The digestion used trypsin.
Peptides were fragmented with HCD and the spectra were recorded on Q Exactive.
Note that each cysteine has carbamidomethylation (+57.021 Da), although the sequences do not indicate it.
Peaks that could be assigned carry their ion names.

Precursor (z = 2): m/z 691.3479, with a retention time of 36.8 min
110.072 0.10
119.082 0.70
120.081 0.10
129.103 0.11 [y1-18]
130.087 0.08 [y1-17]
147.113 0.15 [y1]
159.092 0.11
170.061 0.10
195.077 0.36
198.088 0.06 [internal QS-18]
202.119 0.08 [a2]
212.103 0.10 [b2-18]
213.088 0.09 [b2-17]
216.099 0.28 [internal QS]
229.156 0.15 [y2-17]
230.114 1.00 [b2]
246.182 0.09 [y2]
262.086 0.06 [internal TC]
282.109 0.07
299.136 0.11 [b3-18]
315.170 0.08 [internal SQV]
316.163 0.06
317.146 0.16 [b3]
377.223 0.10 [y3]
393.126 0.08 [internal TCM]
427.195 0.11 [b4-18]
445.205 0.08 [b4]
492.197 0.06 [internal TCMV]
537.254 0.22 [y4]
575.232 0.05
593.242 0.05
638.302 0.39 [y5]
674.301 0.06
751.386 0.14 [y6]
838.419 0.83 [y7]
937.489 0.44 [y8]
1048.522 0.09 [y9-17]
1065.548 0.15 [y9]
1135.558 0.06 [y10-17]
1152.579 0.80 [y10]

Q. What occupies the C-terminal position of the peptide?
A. K (lysine).

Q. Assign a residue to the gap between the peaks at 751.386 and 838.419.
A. Delta = 87.033; match: serine (S) (residue mass 87.032).

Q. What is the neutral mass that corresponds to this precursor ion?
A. Applying (m/z − 1.00728) × 2 yields 1380.681 Da.

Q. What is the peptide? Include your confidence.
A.
1. TQSQVSITCMVK (confidence 0.99)

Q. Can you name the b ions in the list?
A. b2, b3 and b4.